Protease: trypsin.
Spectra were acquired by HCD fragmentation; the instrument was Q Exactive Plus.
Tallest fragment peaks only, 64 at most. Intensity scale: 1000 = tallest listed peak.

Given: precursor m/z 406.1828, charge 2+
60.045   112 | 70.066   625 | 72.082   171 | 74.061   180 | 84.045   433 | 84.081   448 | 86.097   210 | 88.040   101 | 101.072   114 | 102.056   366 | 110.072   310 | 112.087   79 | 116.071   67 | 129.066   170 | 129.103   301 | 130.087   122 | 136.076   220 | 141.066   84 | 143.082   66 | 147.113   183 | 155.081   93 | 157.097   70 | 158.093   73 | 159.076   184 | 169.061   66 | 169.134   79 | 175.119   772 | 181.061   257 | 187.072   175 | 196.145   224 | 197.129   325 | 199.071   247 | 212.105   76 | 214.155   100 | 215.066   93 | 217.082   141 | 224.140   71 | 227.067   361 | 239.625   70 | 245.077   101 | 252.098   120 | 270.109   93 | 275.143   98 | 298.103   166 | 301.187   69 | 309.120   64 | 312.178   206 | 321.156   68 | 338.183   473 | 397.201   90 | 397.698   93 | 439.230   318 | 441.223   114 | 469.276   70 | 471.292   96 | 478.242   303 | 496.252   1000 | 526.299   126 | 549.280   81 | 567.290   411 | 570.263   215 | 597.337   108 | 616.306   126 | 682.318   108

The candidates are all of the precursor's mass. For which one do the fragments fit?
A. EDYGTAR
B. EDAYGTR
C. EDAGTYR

C fits best.

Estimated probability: 0.99
Assignments: 175.119 y1 +R | 338.183 y2 +Y | 439.230 y3 +T | 496.252 y4 +G | 567.290 y5 +A | 682.318 y6 +D | 245.077 b2 +ED | 158.093 y1-NH3 | 321.156 y2-NH3 | 478.242 y4-H2O | 239.625 y4-H2O²⁺ | 549.280 y5-H2O | 275.143 y5-H2O²⁺ | 227.067 b2-H2O | 298.103 b3-H2O | 102.056 a1 | 217.082 a2 | 101.072 AG-CO internal | 129.066 AG internal | 141.066 GT-H2O internal | 159.076 GT internal | 187.072 DA internal | 74.061 imm T | 84.045 imm E-H2O | 88.040 imm D | 112.087 imm R-NH3 | 136.076 imm Y